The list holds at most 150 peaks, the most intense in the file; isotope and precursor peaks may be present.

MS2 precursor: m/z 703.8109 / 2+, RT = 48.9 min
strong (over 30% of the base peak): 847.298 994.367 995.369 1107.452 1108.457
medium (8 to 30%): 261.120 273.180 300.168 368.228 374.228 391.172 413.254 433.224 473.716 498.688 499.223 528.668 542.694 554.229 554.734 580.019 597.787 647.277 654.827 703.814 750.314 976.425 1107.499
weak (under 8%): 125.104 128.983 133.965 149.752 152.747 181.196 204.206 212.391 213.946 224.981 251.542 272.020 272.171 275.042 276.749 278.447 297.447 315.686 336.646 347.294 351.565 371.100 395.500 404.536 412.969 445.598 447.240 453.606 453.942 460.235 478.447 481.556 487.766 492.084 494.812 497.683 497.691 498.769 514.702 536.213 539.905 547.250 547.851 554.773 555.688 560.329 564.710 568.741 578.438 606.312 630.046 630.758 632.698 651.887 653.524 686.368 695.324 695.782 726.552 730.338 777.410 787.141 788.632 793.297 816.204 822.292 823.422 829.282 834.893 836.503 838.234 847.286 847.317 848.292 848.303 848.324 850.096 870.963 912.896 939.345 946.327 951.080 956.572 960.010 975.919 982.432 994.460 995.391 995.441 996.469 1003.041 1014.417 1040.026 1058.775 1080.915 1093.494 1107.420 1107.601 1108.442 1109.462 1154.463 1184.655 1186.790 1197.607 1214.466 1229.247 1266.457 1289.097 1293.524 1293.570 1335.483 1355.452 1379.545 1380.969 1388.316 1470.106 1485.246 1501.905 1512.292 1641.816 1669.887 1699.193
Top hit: LWLFGY[Phospho]DEQR
Probability: 99%
PTMs: phosphorylation on Y6 | Chemical formula: C63H88N15O20P | Theoretical neutral mass: 1405.6068 Da | Mass error: +0.3 ppm | Bond coverage: 5 of 9 | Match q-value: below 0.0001 | From protein: Ubiquitin-like-conjugating enzyme ATG3 (ATG3, Q9NT62) | Protein positions: 215-224 | Taxon: Homo sapiens | Order not fixed by the main ion series: G5-Y6, D7-R10
Peak identities: 547.250 = y4, 847.298 = y6 +GY[Phospho], 994.367 = y7 +F, 497.683 = y7^2, 1107.452 = y8 +L, 554.229 = y8^2, 1293.524 = y9 +W, 647.277 = y9^2, 300.168 = b2 +LW, 413.254 = b3 +L, 560.329 = b4 +F, 829.282 = y6-H2O, 272.171 = a2, 654.827 = parent-H3PO4^2, 703.814 = parent^2, 447.240 = int WLF, 554.734 = y8^2 13C, 848.303 = y6 13C, 995.369 = y7 13C

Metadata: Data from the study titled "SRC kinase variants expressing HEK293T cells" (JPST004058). The material is from Homo sapiens. The sample: strain: HEK293T; material: cell lysate; extract: TiO2 phosphopeptide enrichment. Proteins were subjected to digestion with trypsin.